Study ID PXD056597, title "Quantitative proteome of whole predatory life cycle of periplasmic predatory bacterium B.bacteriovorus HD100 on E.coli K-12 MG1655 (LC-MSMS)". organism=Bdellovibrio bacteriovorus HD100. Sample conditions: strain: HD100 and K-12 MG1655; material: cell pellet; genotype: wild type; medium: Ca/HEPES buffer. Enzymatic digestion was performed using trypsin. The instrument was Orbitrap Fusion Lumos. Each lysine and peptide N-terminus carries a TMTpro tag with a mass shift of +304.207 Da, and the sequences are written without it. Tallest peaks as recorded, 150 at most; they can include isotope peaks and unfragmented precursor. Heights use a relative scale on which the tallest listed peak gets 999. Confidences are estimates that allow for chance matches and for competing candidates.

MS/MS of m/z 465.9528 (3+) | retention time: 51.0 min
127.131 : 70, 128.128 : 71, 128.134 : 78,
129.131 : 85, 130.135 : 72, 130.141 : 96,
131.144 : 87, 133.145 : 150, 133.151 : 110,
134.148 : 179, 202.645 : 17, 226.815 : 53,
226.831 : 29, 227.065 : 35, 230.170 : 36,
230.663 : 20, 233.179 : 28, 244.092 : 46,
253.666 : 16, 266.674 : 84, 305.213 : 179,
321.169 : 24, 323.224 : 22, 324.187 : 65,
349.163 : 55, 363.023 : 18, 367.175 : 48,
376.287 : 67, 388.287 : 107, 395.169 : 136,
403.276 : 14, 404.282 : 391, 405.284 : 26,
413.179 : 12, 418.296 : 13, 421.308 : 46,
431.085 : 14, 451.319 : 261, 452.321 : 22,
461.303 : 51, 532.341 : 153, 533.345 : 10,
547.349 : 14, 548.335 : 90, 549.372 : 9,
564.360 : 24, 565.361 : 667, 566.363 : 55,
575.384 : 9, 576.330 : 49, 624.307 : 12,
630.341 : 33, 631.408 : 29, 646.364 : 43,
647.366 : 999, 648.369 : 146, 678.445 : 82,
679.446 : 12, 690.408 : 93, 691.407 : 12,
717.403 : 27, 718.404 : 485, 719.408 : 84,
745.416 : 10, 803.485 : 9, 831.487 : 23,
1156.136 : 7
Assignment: VQDAINK
Estimated probability: 0.99
Lower-ranked matches: nothing close
Modifications: only the fixed ones | Formula: C49[13C]14H108N12[15N]4O18 | Calculated monoisotopic mass: 1394.8379 Da | Matched intensity: 81% | Bond coverage: 6 of 6 | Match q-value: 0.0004 | Protein: protein-secreting ATPase (Bd1596, Q6MMN0) | Position in protein: 134-140
Fragment matches: {"451.319": "y1", "565.361": "y2", "678.445": "y3", "404.282": "b1", "532.341": "b2", "647.366": "b3", "718.404": "b4", "831.487": "b5", "547.349": "y2-H2O", "548.335": "y2-NH3", "630.341": "b3-NH3", "376.287": "a1", "690.408": "a4", "244.092": "int QD", "305.213": "intact tag", "127.131": "reporter", "128.128": "reporter", "128.134": "reporter", "129.131": "reporter", "130.135": "reporter", "130.141": "reporter", "131.144": "reporter", "133.145": "reporter", "133.151": "reporter", "134.148": "reporter", "405.284": "b1 isotope", "452.321": "y1 isotope", "533.345": "b2 isotope", "566.363": "y2 isotope", "648.369": "b3 isotope", "679.446": "y3 isotope", "691.407": "a4 isotope", "719.408": "b4 isotope"}